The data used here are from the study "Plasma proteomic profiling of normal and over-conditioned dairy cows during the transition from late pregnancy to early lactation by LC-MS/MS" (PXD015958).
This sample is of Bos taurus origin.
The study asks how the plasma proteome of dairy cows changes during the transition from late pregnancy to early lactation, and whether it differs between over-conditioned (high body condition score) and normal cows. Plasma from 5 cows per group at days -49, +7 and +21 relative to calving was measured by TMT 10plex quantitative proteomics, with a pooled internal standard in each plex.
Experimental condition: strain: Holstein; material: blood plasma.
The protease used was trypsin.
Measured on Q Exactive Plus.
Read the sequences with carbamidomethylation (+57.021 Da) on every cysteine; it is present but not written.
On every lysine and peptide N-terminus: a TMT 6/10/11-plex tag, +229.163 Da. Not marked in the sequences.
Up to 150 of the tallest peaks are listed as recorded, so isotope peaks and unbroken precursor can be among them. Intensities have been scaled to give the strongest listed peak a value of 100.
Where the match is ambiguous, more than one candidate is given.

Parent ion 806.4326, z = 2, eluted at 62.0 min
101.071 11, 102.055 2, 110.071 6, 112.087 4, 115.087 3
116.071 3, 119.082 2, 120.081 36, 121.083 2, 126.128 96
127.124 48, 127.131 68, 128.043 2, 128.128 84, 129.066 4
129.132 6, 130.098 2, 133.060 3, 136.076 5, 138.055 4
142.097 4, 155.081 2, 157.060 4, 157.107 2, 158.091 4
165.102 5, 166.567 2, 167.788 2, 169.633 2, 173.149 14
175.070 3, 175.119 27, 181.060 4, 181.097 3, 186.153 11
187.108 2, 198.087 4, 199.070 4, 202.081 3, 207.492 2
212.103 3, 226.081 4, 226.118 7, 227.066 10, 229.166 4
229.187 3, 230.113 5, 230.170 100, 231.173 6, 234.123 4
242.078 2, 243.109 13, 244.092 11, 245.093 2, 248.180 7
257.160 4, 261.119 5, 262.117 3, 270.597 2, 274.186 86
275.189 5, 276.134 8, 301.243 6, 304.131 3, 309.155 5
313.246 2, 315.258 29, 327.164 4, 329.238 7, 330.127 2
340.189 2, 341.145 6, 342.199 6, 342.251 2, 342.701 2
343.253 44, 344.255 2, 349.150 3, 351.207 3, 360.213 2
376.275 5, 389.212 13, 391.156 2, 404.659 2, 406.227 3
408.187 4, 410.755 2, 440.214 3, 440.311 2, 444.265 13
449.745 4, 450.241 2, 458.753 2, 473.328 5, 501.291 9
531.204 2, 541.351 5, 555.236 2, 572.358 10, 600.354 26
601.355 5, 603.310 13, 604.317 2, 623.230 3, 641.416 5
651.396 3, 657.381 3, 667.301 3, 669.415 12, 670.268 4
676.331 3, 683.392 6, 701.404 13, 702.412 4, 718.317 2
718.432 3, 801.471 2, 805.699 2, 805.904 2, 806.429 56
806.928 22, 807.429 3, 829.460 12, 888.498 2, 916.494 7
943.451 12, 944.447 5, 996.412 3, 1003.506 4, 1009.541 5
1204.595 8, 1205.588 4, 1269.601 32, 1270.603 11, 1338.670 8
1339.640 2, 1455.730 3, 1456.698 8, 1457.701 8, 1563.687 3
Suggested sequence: LPTQPQDVDDVR
Assignment confidence: 99%
Modified residues: only the fixed ones
Molecular formula: C66[13C]4H115N18[15N]O24
Monoisotopic mass: 1610.8467 Da
Mass error: +2.5 ppm
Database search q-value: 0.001
From protein: Afamin (AFM, G3MYZ3)
Taxon: Bos taurus
Cleavage: one end was not made by the enzyme
Fragment annotation: 230.170 -> whole tag, 126.128 -> tag reporter, 274.186 -> y2+, 128.128 -> tag reporter, 127.131 -> tag reporter, 806.429 -> prec++, 127.124 -> tag reporter, 343.253 -> b1+, 1269.601 -> y11+, 315.258 -> a1+, 175.119 -> y1+, 806.928 -> prec++ isotope, 389.212 -> y3+, 603.310 -> y5+, 669.415 -> b4+, 943.451 -> y8+, 1270.603 -> y11+ isotope, 101.071 -> imm Q, 1338.670 -> b10+, 231.173 -> whole tag isotope, 341.145 -> int(PQD), 129.132 -> tag reporter, 641.416 -> a4+, 1009.541 -> b7+, 309.155 -> int(PTQ-H2O), 541.351 -> b3+, 944.447 -> y8+ isotope, 275.189 -> y2+ isotope, 158.091 -> y1-NH3+, 670.268 -> int(PQDVDD), 327.164 -> int(PTQ), 257.160 -> y2-NH3+, 112.087 -> imm R-NH3, 807.429 -> prec++ 2nd isotope, 440.214 -> int(PQDV), 651.396 -> b4-H2O+, 667.301 -> int(PTQPQD), 604.317 -> y5+ isotope, 555.236 -> int(PQDVD), 157.107 -> y1-H2O+, 330.127 -> int(DVD), 440.311 -> b2+, 344.255 -> b1+ isotope